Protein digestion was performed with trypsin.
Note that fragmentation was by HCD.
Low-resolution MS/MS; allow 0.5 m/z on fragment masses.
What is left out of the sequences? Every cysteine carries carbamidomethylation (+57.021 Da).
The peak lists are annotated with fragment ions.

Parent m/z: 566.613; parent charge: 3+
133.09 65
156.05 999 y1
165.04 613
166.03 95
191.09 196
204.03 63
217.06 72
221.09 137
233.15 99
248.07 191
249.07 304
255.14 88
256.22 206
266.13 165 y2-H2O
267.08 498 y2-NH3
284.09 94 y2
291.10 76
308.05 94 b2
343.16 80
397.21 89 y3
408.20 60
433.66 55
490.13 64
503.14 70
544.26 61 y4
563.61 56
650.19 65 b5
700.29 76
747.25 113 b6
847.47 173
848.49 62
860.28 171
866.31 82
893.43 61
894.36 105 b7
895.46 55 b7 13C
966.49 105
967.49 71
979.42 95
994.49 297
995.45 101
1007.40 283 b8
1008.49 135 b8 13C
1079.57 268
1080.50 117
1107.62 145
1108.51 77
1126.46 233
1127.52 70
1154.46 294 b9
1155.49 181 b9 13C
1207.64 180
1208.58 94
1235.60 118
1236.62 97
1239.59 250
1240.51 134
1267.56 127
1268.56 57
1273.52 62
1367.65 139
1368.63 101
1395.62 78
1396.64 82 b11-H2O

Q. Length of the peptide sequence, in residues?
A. The peptide is 13 residues long.

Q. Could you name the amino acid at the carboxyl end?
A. It is histidine (H).

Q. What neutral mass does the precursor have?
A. Evaluating 3 × (m/z − 1.00728) gives 1696.817 Da.

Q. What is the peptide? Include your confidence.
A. FCADRPFLFFIQH (99%)

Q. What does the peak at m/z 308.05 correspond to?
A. The ion b2 accounts for m/z 308.05: the first 2 residues (FC), charge 1+.

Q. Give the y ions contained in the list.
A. y1, y2, y3 and y4.

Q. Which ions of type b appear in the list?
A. b2, b5, b6, b7, b8 and b9.

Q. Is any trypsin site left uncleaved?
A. None present.